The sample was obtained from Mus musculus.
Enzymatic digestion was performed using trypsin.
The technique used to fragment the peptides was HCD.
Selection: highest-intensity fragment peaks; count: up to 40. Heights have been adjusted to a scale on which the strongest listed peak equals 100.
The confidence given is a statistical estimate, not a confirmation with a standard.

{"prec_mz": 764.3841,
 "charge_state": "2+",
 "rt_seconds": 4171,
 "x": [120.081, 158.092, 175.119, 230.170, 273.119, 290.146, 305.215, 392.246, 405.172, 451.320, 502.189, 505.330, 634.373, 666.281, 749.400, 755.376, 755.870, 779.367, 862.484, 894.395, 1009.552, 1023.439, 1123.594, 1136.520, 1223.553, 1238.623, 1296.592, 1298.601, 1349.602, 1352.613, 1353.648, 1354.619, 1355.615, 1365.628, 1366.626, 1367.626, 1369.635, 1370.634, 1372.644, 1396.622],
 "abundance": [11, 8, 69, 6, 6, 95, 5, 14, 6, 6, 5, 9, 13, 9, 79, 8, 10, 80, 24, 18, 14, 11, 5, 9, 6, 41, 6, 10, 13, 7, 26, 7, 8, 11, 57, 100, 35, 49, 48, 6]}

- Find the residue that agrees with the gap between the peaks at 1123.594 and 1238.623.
  The distance between the peaks is 115.029, which fits the residue mass of aspartate (D), 115.027.

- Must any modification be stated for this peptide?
  Reportable modification: yes; a TMTpro tag on the N-terminus.

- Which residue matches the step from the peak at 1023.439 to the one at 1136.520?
  The gap equals 113.081 and corresponds to leucine or isoleucine (L/I), which has a residue mass of 113.084.

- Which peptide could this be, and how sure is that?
  (+304.21)-SIEDIFNDDR (prob. 0.99)

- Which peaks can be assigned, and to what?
  120.081 [immonium F], 158.092 [y1-NH3+], 175.119 [y1+], 273.119 [y2-NH3+], 290.146 [y2+], 305.215 [intact tag], 392.246 [b1+], 405.172 [y3+], 502.189 [y4-NH3+], 505.330 [b2+], 634.373 [b3+], 666.281 [y5+], 749.400 [b4+], 755.376 [p-H2O++], 755.870 [p-NH3++], 779.367 [y6+], 862.484 [b5+], 894.395 [y7+], 1009.552 [b6+], 1023.439 [y8+], 1123.594 [b7+], 1136.520 [y9+], 1238.623 [b8+], 1353.648 [b9+]